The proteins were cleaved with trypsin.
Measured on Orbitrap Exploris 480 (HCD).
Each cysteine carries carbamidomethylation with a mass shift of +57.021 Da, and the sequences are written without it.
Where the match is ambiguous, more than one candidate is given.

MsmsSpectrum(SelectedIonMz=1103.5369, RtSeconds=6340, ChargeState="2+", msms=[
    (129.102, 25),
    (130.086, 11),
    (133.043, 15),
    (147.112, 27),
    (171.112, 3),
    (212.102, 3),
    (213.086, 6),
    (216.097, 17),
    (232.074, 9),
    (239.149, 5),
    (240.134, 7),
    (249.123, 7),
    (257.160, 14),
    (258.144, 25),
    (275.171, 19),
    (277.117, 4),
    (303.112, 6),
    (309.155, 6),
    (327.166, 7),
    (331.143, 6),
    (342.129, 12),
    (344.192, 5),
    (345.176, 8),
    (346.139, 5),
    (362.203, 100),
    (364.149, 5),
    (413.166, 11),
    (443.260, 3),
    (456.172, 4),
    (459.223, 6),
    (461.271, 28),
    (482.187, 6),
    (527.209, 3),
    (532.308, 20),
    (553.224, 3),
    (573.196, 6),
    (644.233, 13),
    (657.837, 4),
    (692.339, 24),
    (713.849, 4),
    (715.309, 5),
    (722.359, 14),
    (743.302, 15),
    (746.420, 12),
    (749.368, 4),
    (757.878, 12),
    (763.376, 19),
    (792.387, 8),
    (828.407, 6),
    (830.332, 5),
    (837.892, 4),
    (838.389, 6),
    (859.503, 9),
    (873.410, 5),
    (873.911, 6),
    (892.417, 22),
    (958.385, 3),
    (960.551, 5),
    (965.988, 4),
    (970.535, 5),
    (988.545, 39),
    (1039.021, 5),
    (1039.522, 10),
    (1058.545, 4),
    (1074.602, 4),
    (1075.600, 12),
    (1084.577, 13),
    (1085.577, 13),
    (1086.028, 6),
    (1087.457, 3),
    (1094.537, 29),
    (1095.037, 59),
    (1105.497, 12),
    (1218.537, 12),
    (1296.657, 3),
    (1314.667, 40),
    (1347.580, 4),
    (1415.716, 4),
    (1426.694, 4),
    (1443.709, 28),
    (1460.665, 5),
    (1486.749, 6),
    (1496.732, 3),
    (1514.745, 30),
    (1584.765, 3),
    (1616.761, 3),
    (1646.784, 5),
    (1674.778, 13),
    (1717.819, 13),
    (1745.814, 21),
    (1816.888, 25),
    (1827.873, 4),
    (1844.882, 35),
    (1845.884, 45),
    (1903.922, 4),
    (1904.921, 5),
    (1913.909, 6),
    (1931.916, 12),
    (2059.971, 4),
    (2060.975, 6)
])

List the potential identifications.
EFSLLRLENPDEACAVSQK 0.90

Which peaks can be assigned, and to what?
147.112: y1
275.171: y2
362.203: y3
461.271: y4
532.308: y5
692.339: y6
763.376: y7
892.417: y8
1218.537: y11
1347.580: y12
1460.665: y13
1616.761: y14
1039.021: y18++
277.117: b2
364.149: b3
746.420: b6
859.503: b7
988.545: b8
1314.667: b11
657.837: b11++
1443.709: b12
722.359: b12++
1514.745: b13
757.878: b13++
1674.778: b14
837.892: b14++
1745.814: b15
873.410: b15++
1844.882: b16
1931.916: b17
2059.971: b18
129.102: y1-H2O
130.086: y1-NH3
257.160: y2-H2O
258.144: y2-NH3
344.192: y3-H2O
345.176: y3-NH3
443.260: y4-H2O
346.139: b3-H2O
459.223: b4-H2O
970.535: b8-H2O
1084.577: b9-H2O
1296.657: b11-H2O
1426.694: b12-NH3
713.849: b12-NH3++
1496.732: b13-H2O
749.368: b13-NH3++
1913.909: b17-H2O
249.123: a2
960.551: a8
1415.716: a12
1486.749: a13
1646.784: a14
1717.819: a15
1816.888: a16
1903.922: a17
1094.537: precursor-H2O++
1095.037: precursor-NH3++
171.112: internal AV
212.102: internal NP
213.086: internal PD
216.097: internal SQ
232.074: internal AC
303.112: internal ACA
331.143: internal CAV
342.129: internal PDE
413.166: internal PDEA
456.172: internal ENPD
573.196: internal PDEAC
644.233: internal PDEACA
133.043: Imm-C(cam)
838.389: b14++ isotope
873.911: b15++ isotope
1039.522: y18++ isotope
1085.577: b9-H2O isotope
1845.884: b16 isotope
1904.921: a17 isotope
2060.975: b18 isotope

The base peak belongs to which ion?
The peak at m/z 362.203 is assigned to y3, which represents the last 3 residues (SQK), charge 1+.

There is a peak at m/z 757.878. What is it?
Peak m/z 757.878 -> b13++: the first 13 residues (EFSLLRLENPDEA), charge 2+.

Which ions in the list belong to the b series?
b2, b3, b6, b7, b8, b11, b12, b13, b14, b15, b16, b17 and b18.